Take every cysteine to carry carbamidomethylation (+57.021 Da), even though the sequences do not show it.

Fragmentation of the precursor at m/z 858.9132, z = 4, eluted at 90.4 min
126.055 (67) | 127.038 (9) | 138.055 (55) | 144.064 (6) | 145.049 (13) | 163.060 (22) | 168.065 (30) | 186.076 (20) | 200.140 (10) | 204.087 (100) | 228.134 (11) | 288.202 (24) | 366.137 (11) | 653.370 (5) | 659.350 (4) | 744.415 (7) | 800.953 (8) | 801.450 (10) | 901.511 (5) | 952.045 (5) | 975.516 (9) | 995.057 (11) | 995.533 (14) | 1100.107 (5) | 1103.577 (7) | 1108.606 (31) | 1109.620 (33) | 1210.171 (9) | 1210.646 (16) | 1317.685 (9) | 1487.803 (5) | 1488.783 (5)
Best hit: N(HexNAc2Hex5)LSTSIIAVTIQGGAHHLDLR
P(correct): 90%
Mods: an N-glycan of composition HexNAc2Hex5 on N1
Elemental formula: C142H238N32O65
Error: -1.9 ppm
Matched intensity: 66%
Cleavages seen: 8 of 20
Taxon: Rattus norvegicus
Fragment matches:
- HexNAc fragment, 138.055
- HexNAc fragment, 144.064
- HexNAc-2H2O, 168.065
- HexNAc-H2O, 186.076
- a2, 200.140
- HexNAc, 204.087
- b2, 228.134
- y2, 288.202
- HexHexNAc, 366.137
- y5, 653.370
- y12^2, 659.350
- y14^2, 744.415
- y15^2, 800.953
- y15^2 13C, 801.450
- y9, 975.516
- y19^2, 995.057
- y10, 1103.577
- Y0^2, 1108.606
- Y1^2, 1210.171
- y12, 1317.685
- y14, 1487.803

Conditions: Source organism: Rattus norvegicus. Protease for the digest: trypsin. Spectrometer: Q Exactive.